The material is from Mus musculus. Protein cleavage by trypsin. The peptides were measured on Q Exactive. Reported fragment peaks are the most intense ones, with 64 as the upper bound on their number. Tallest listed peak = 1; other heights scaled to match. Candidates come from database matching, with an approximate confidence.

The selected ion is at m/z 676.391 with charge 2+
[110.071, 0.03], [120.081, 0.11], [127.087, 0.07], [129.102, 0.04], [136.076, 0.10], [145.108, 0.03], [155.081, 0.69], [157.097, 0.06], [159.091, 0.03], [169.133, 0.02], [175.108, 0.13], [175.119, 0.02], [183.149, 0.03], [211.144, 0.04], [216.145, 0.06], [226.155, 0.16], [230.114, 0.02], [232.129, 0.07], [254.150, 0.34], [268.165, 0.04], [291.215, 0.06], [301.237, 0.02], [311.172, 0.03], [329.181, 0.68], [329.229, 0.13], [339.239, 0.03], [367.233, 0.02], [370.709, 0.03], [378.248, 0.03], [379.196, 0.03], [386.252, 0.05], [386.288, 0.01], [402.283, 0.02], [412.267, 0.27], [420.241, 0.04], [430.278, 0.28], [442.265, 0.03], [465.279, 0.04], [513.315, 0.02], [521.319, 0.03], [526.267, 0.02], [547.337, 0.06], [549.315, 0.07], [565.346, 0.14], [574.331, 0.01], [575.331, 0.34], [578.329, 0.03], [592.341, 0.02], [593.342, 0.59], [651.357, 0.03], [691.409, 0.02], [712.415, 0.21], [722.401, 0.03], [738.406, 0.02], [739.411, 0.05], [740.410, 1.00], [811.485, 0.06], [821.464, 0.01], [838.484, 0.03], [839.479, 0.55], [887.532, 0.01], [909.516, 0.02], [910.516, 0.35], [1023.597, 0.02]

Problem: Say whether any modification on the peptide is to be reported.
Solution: Reportable modification: yes; an iTRAQ 4-plex tag on the N-terminus.

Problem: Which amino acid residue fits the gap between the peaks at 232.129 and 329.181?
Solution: The gap equals 97.052 and corresponds to proline (P), which has a residue mass of 97.053.

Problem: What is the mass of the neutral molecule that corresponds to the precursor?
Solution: The value is 1350.767 Da, the product of (m/z − 1.00728) and 2.

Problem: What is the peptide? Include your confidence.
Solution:
1. [+144.1021]-ALTYFVALPGVG (very strong)

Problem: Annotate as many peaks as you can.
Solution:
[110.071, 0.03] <?>, [120.081, 0.11] <imm(F)>, [127.087, 0.07] <int. PG-28>, [129.102, 0.04] <?>, [136.076, 0.10] <imm(Y)>, [145.108, 0.03] <whole tag>, [155.081, 0.69] <int. PG>, [157.097, 0.06] <y2-18>, [159.091, 0.03] <?>, [169.133, 0.02] <?>, [175.108, 0.13] <y2>, [175.119, 0.02] <?>, [183.149, 0.03] <int. LP-28>, [211.144, 0.04] <int. LP>, [216.145, 0.06] <b1>, [226.155, 0.16] <?>, [230.114, 0.02] <?>, [232.129, 0.07] <y3>, [254.150, 0.34] <int. PGV>, [268.165, 0.04] <int. LPG>, [291.215, 0.06] <?>, [301.237, 0.02] <a2>, [311.172, 0.03] <y4-18>, [329.181, 0.68] <y4>, [329.229, 0.13] <b2>, [339.239, 0.03] <?>, [367.233, 0.02] <int. LPGV>, [370.709, 0.03] <?>, [378.248, 0.03] <?>, [379.196, 0.03] <?>, [386.252, 0.05] <?>, [386.288, 0.01] <?>, [402.283, 0.02] <a3>, [412.267, 0.27] <b3-18>, [420.241, 0.04] <?>, [430.278, 0.28] <b3>, [442.265, 0.03] <y5>, [465.279, 0.04] <?>, [513.315, 0.02] <?>, [521.319, 0.03] <?>, [526.267, 0.02] <?>, [547.337, 0.06] <?>, [549.315, 0.07] <?>, [565.346, 0.14] <a4>, [574.331, 0.01] <?>, [575.331, 0.34] <b4-18>, [578.329, 0.03] <?>, [592.341, 0.02] <?>, [593.342, 0.59] <b4>, [651.357, 0.03] <?>, [691.409, 0.02] <?>, [712.415, 0.21] <a5>, [722.401, 0.03] <b5-18>, [738.406, 0.02] <?>, [739.411, 0.05] <?>, [740.410, 1.00] <b5>, [811.485, 0.06] <a6>, [821.464, 0.01] <b6-18>, [838.484, 0.03] <?>, [839.479, 0.55] <b6>, [887.532, 0.01] <?>, [909.516, 0.02] <?>, [910.516, 0.35] <b7>, [1023.597, 0.02] <b8>

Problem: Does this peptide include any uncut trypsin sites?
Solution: None were missed.

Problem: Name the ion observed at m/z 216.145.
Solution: The ion observed at m/z 216.145 is b1. It represents the first residue (A), charge 1+.